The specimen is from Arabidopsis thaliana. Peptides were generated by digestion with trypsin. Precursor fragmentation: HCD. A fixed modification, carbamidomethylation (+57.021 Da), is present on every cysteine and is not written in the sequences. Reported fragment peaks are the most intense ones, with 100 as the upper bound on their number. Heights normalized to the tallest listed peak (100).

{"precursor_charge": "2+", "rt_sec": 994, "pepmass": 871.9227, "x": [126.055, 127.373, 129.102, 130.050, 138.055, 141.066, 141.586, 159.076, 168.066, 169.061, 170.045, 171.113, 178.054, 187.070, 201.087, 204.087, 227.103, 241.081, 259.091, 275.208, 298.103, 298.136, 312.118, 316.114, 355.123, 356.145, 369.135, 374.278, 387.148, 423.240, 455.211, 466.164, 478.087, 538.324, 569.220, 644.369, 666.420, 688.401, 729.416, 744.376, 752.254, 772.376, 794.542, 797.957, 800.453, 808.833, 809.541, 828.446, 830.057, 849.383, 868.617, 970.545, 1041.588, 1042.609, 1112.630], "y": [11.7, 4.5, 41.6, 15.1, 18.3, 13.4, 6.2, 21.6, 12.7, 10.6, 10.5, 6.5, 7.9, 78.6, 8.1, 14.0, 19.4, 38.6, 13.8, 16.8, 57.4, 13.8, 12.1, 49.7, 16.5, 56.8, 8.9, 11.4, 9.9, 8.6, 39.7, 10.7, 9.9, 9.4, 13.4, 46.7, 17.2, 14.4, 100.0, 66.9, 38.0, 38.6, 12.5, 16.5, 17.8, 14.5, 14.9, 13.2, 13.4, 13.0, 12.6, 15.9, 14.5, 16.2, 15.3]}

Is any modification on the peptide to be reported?
The answer is no.

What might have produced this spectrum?
GEEGEEAAVAAPEEVKK - 0.99

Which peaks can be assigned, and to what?
y1-18 129.10; a2 159.08; b2-18 169.06; b2 187.07; y2 275.21; b3-18 298.10; b3 316.11; b4-18 355.12; internal PEE 356.15; y3 374.28; internal GEEA 387.15; internal PEEV 455.21; y6 729.42; y7 800.45; y9 970.55; y10 1041.59; y11 1112.63

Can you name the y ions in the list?
y2, y3, y6, y7, y9, y10 and y11.